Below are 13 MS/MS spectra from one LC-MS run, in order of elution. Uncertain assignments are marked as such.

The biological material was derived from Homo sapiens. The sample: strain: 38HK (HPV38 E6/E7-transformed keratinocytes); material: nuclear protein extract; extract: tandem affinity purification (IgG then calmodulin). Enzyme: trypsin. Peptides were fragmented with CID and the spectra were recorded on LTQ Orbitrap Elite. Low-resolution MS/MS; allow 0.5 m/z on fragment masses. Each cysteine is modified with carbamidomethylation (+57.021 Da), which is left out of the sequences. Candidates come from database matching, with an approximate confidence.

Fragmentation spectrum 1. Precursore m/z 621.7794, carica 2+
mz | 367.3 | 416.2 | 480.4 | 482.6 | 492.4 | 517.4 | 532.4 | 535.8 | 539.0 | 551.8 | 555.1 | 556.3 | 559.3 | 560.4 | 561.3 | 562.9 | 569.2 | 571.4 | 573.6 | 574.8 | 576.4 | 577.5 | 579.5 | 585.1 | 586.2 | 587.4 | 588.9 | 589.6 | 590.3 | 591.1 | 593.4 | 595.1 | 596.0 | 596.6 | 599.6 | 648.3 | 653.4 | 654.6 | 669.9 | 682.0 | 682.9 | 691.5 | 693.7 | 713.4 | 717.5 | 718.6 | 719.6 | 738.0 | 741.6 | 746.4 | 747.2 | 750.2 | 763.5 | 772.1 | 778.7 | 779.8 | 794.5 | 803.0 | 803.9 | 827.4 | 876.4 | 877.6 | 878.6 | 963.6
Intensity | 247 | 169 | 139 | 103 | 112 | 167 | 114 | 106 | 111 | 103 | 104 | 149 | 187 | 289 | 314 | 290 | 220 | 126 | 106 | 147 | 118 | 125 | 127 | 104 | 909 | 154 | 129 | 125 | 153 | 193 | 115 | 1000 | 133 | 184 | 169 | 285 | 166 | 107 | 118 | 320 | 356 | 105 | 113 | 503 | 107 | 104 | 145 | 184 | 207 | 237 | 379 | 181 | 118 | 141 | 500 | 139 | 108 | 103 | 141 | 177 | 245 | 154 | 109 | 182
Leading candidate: GLSASTMDLSSSS
Chance of being right: 0.99
Also possible: -
Peak identities: y_6 595.1; b_7 648.3; y_4 367.3; b_9 876.4; y_8 827.4; b_5 416.2; b_6 517.4; b_9 iso1 877.6; y_5 480.4; y_6 iso1 596.0

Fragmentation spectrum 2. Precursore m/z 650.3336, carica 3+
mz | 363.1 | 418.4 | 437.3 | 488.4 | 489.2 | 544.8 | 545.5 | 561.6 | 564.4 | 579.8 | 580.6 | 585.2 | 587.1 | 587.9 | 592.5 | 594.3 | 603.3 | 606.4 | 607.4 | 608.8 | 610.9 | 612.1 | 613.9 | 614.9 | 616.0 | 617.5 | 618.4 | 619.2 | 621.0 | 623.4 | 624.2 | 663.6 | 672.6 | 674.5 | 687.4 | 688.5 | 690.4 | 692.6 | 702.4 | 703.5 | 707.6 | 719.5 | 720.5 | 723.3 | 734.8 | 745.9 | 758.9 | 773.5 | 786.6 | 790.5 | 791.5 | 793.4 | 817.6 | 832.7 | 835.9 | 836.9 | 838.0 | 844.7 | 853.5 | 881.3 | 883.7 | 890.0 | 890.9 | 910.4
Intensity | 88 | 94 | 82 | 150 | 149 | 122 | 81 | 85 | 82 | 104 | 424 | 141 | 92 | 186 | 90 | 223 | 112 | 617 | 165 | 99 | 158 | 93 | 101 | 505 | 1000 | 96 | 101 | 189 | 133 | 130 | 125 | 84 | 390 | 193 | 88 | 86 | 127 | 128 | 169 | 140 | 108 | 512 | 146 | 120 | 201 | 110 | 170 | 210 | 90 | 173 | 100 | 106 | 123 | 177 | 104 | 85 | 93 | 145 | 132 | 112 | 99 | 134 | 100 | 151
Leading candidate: AVVQYLVEEGAAIDQTDK
Chance of being right: 0.90
Also possible: -
Peak identities: b_12^2+ 616.0; y_5 606.4; y_6 719.5; b_11^2+ 580.6; b_13^2+ 672.6; b_7 773.5; b_6 674.5; y_7 790.5; y_6-17 702.4; y_5 iso1 607.4; y_6 iso1 720.5; b_16^2+ 844.7; b_10^2+ 544.8; y_7 iso1 791.5

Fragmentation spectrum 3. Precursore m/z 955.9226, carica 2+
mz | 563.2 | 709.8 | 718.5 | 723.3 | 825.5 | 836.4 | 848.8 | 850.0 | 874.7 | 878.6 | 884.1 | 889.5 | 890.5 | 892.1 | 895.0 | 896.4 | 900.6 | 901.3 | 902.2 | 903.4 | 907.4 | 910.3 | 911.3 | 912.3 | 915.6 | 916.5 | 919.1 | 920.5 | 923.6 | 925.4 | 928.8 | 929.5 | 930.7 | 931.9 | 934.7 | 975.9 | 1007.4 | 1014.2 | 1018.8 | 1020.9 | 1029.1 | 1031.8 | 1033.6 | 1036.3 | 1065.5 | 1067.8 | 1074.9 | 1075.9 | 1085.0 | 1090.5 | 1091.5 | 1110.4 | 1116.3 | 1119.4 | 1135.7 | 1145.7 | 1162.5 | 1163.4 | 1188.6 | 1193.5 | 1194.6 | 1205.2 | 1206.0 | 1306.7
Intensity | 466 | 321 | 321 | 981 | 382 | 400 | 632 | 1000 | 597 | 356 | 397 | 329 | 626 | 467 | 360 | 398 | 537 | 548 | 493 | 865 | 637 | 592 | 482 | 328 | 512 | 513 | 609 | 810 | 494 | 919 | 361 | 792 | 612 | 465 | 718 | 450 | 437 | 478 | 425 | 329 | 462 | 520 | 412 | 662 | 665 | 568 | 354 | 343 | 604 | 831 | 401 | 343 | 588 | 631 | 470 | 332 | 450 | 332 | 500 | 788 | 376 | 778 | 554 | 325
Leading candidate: VDFDQLQDNLCQMER
Chance of being right: 0.90
Also possible: -
Peak identities: y_5 723.3; y_9 1193.5; y_8 1065.5; b_10 1188.6; y_4 563.2; y_6 836.4; y_9 iso1 1194.6; y_10 1306.7; b_6 718.5

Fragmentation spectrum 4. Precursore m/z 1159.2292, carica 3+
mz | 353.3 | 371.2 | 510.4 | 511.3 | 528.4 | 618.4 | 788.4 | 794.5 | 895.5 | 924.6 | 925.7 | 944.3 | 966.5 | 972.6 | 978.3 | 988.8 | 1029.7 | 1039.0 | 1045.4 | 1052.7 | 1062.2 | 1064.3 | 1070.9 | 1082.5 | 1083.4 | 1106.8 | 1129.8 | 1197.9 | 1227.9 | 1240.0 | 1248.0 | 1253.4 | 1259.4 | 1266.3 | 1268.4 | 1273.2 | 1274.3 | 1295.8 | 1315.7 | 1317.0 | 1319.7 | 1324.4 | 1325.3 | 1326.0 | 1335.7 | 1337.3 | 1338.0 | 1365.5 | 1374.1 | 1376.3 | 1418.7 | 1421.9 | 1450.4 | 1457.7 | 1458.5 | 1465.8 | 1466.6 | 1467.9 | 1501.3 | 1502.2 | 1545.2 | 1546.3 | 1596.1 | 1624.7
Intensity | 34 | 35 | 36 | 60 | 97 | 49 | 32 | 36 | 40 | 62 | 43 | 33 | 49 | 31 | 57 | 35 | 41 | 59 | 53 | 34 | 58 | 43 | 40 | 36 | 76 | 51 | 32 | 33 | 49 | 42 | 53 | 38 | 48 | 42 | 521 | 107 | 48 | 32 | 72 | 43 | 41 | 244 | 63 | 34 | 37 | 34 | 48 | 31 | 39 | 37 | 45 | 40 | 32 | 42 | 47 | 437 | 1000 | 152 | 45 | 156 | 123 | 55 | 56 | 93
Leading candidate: QTGTSAPSVIGSNLSTSVGHSGIWSFEGIGGNQDK
Chance of being right: 0.90
Also possible: -
Peak identities: y_29^2+ 1465.8; y_26^2+ 1324.4; y_31^2+ 1545.2; b_6-18 528.4; y_6 618.4; b_30^2+ 1458.5; y_30^2+ 1501.3; b_4-17 371.2; y_8 788.4

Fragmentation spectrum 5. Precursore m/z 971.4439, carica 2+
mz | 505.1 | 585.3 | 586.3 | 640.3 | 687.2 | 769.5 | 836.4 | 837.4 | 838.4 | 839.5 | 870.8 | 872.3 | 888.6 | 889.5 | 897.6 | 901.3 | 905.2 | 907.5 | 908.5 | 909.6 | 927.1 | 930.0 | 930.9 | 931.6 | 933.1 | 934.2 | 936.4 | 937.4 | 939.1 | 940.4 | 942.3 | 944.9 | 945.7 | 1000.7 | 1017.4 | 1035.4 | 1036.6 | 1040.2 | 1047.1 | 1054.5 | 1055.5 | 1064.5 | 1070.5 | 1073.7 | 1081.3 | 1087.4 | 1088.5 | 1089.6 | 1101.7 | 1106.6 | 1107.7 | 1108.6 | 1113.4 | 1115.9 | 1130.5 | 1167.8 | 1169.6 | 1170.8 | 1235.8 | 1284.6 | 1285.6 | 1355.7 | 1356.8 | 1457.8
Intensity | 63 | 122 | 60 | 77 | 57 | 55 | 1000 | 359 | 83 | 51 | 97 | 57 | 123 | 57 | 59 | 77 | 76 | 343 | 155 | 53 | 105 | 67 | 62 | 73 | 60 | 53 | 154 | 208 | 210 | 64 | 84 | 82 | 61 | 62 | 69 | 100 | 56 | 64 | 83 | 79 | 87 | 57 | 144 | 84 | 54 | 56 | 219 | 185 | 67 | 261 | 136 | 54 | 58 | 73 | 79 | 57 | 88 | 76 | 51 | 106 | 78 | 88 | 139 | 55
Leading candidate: SLGDLTADDFAPSFEGGSR
Chance of being right: 0.90
Also possible: -
Peak identities: y_8 836.4; y_8 iso1 837.4; y_9 907.5; b_11 1106.6; b_11-18 1088.5; b_11-18 iso1 1089.6; y_9 iso1 908.5; b_11 iso1 1107.7; b_9 888.6; y_11^2+ 585.3; y_12 1284.6; y_11 1169.6; y_13 1355.7; y_10 1054.5; y_12 iso1 1285.6; y_11 iso1 1170.8; b_10-18 1017.4; y_5 505.1; y_10-18 1036.6

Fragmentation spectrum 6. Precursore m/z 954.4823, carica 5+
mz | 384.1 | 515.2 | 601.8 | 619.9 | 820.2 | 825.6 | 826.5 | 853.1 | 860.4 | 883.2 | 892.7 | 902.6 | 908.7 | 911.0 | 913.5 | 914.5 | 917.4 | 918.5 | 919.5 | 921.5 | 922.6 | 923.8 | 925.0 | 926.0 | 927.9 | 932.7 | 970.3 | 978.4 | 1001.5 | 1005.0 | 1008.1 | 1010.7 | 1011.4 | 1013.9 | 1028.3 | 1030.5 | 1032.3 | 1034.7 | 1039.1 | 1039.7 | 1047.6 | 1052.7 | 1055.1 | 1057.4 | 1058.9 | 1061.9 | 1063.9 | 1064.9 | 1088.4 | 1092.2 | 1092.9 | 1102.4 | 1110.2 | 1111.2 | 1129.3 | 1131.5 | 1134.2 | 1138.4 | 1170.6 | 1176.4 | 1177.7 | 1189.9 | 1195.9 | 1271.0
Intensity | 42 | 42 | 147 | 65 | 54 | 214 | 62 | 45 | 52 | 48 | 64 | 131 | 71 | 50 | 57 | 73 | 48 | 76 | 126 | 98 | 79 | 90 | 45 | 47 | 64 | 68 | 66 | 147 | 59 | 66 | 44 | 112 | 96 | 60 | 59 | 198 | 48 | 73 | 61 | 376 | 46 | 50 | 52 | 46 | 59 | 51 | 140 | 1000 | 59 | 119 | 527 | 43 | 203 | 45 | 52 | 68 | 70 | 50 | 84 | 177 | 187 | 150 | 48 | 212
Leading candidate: not identified

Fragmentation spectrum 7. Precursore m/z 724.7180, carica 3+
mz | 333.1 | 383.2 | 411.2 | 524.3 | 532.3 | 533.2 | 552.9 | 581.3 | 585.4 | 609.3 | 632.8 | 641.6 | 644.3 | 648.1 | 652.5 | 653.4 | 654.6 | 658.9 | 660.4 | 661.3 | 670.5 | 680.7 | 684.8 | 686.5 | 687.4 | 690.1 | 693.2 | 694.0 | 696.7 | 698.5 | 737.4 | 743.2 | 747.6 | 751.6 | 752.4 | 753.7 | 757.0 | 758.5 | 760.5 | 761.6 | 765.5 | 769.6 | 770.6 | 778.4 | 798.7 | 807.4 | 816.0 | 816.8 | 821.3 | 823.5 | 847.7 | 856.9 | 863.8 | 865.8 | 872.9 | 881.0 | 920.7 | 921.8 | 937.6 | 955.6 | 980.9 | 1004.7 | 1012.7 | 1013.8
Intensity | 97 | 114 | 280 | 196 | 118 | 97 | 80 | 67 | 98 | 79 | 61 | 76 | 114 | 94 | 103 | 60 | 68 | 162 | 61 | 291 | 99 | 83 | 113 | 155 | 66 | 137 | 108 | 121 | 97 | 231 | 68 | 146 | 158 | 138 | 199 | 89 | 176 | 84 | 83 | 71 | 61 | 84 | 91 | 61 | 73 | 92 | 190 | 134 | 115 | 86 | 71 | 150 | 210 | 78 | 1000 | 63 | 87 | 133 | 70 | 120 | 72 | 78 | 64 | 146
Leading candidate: ESLVLQVSVLTDQVEAQGEK
Chance of being right: 0.99
Also possible: -
Peak identities: y_16^2+ 872.9; y_6 661.3; b_4-18 411.2; b_5-18 524.3; y_15^2+ 816.0; y_12^2+ 658.9; b_14-18^2+ 747.6; b_9 955.6; y_5 532.3; b_15^2+ 821.3; y_6-17 644.3; b_6 670.5; b_11^2+ 585.4; y_3 333.1; b_17^2+ 920.7; b_7 769.6; y_7 760.5; y_10^2+ 552.9; y_11^2+ 609.3; b_19-18^2+ 1004.7; b_16-18^2+ 847.7; b_9-18 937.6

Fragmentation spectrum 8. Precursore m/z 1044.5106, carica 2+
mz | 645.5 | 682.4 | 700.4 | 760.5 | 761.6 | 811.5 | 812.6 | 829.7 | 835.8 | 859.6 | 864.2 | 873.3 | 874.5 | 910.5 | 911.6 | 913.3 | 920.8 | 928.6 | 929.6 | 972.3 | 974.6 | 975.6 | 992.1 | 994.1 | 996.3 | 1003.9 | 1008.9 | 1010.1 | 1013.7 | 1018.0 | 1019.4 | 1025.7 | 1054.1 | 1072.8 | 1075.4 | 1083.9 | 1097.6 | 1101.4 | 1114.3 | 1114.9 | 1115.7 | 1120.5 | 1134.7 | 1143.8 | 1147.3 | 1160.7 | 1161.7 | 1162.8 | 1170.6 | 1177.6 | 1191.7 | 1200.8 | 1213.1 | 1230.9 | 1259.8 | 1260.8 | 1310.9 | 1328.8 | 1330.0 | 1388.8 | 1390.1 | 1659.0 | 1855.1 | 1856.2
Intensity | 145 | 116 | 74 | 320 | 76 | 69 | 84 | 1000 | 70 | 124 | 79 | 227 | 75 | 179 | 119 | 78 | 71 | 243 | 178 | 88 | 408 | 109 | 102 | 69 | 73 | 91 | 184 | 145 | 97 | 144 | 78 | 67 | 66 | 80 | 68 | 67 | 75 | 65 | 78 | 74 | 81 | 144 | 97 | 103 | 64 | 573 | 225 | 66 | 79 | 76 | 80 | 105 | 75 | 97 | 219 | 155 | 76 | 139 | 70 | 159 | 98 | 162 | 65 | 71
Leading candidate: DDLSPTAEVWDVDQGLISK
Chance of being right: 0.99
Also possible: -
Peak identities: y_15^2+ 829.7; y_10 1160.7; y_9 974.6; y_7 760.5; b_9 928.6; y_16^2+ 873.3; y_10 iso1 1161.7; y_11 1259.8; b_9-18 910.5; y_12 1388.8; y_11 iso1 1260.8; y_6 645.5; b_12 1328.8; y_8 859.6; b_9-18 iso1 911.6; b_7-18 682.4; y_9 iso1 975.6; y_16-18^2+ 864.2; y_7 iso1 761.6; b_10-17 1097.6; b_7 700.4; b_17 iso1 1856.2; b_12 iso1 1330.0; b_8-18 811.5; b_17 1855.1

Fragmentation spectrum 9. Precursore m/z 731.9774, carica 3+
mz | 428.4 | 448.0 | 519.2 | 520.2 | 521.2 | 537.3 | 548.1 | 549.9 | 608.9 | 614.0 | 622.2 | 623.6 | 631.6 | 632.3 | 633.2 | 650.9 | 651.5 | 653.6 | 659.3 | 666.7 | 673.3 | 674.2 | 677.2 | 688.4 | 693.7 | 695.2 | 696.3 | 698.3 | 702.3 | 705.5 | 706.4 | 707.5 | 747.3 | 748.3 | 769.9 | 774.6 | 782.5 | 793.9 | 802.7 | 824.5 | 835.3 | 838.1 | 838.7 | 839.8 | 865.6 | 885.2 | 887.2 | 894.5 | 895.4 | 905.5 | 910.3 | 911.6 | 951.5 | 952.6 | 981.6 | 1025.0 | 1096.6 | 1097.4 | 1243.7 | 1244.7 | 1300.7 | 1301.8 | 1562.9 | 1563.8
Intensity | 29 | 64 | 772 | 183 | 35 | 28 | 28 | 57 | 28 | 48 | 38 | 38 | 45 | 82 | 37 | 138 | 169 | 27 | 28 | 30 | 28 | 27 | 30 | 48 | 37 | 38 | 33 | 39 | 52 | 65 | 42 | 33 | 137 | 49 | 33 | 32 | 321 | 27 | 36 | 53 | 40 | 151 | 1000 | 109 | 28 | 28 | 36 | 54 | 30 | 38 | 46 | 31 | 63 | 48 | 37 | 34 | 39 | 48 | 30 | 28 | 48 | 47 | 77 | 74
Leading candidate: GGPGGGPDEWADFGFDLPDCK
Chance of being right: 0.90
Also possible: -
Peak identities: b_17^2+ 838.7; y_4 519.2; y_4 iso1 520.2; b_14^2+ 650.9; y_6 747.3; y_5 632.3; b_16 1562.9; b_16 iso1 1563.8; y_8 951.5; y_7 894.5; y_6 iso1 748.3; b_14 1300.7; y_8 iso1 952.6; b_14 iso1 1301.8; b_10 910.3; b_12 1096.6; b_11 981.6; y_5 iso1 633.2; y_7 iso1 895.4; b_13 1243.7; b_13 iso1 1244.7

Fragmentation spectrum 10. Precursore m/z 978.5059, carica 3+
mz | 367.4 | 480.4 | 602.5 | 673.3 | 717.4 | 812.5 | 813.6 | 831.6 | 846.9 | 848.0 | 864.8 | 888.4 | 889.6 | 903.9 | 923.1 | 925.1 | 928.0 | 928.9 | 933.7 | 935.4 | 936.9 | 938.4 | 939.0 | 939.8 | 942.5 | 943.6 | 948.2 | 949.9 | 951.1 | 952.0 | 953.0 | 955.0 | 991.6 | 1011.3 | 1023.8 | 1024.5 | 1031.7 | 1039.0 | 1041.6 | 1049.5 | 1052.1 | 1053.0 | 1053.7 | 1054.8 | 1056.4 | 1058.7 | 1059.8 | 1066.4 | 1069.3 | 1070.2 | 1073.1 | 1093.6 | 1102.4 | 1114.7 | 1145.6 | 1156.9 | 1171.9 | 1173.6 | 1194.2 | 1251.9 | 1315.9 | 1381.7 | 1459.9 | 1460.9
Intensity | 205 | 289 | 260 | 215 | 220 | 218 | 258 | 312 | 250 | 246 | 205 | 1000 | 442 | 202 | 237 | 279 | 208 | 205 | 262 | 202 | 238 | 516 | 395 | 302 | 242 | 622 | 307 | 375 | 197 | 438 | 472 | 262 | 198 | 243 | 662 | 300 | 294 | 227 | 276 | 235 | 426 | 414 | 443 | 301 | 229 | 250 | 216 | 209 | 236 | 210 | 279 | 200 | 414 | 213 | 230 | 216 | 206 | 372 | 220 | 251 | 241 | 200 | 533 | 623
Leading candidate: MITVNASLFPSSVTNSLIAVGNDGLQER
Chance of being right: 0.90
Also possible: -
Peak identities: y_8 888.4; b_20^2+ 1023.8; b_18^2+ 938.4; y_8 iso1 889.6; b_21^2+ 1052.1; y_7 831.6; y_5 602.5; b_25^2+ 1251.9; y_10 1058.7; b_26^2+ 1315.9; y_6 or b_7 717.4; b_8-18 812.5; y_11 1171.9

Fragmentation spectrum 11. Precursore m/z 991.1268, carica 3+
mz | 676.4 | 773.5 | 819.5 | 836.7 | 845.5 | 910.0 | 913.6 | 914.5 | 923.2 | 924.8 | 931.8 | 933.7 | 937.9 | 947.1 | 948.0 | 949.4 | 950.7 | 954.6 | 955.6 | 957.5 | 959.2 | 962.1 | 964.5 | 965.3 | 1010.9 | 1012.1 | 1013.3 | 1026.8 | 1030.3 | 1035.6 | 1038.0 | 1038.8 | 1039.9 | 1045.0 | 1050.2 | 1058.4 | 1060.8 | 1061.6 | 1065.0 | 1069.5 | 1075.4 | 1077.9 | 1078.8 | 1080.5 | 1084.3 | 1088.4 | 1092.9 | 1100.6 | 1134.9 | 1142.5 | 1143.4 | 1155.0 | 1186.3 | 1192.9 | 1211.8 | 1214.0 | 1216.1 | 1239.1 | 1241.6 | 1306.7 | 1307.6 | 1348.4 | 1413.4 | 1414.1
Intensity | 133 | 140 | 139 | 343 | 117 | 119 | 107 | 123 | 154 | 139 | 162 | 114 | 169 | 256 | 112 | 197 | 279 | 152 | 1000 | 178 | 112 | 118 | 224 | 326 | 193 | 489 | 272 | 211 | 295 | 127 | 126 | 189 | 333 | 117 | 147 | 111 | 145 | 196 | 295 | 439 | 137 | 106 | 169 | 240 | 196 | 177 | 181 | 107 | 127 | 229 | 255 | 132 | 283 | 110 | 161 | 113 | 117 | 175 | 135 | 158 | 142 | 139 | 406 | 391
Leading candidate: TSSFTFQNPYSDEIEYIICTNTNVK
Chance of being right: 0.90
Also possible: -
Peak identities: b_16^2+ 955.6; b_17^2+ 1012.1; b_24^2+ 1413.4; y_7 836.7; y_17^2+ 1030.3; y_6 676.4; b_8 913.6

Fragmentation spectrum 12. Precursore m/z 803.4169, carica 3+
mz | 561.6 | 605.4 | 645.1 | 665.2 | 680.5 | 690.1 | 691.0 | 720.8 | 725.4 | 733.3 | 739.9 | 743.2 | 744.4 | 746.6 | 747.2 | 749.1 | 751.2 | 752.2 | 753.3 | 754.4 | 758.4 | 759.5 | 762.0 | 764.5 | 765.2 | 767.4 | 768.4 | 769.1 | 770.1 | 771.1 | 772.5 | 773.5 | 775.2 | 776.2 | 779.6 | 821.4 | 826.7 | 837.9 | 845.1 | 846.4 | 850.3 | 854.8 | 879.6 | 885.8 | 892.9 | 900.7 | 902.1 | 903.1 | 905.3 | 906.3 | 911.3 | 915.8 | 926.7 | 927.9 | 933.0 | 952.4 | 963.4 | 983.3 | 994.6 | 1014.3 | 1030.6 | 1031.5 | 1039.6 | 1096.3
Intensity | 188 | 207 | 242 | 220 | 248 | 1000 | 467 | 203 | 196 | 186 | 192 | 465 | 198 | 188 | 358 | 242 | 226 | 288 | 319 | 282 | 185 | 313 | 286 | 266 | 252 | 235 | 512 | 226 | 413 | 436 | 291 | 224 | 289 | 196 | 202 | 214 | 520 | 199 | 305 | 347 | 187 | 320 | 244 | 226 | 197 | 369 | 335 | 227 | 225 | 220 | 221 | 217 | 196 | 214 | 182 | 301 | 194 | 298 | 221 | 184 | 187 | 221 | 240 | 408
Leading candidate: LMSSSVDTPQQLQSVFESLIAK
Chance of being right: 0.90
Also possible: -
Peak identities: b_20^2+ 1096.3; y_15^2+ 845.1; y_17^2+ 952.4; b_18^2+ 983.3; b_8 821.4; b_6 605.4

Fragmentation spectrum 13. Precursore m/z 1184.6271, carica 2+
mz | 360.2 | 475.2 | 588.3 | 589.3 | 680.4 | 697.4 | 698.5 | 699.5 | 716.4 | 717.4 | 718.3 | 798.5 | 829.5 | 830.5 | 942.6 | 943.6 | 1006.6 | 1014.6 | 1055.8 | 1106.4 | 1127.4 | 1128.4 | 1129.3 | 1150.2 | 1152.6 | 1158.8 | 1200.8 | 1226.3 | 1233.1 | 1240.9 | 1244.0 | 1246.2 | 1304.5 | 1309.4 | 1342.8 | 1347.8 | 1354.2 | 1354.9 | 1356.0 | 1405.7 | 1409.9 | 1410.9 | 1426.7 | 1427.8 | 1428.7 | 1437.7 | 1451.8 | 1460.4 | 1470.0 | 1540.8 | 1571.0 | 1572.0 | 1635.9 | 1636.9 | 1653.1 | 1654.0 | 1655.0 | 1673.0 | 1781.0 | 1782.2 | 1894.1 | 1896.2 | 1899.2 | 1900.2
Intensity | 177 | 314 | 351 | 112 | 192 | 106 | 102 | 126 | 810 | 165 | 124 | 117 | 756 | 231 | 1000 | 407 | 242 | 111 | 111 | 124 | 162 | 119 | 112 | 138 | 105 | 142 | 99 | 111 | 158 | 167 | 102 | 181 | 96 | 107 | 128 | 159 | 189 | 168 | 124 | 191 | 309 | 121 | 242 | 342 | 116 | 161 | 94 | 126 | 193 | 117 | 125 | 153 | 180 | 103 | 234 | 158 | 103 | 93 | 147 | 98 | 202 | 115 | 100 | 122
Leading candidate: NQILNLTTDNANILLQIDNAR isolated at M+1
Chance of being right: 0.90
Also possible: -
Peak identities: y_8 942.6; y_6 716.4; y_7 829.5; y_8 iso1 943.6; y_5 588.3; y_4 475.2; y_18^2+ 1006.6; y_7 iso1 830.5; y_13 1470.0; y_3 360.2; y_12 1354.9; y_11 1240.9; y_6 iso1 717.4; b_10 or y_20^2+ 1127.4; y_14 1571.0; y_12 iso1 1356.0; y_17 iso1 1900.2; y_5 iso1 589.3; y_9 1055.8; y_10-17 1152.6; y_17 1899.2; y_13-18 1451.8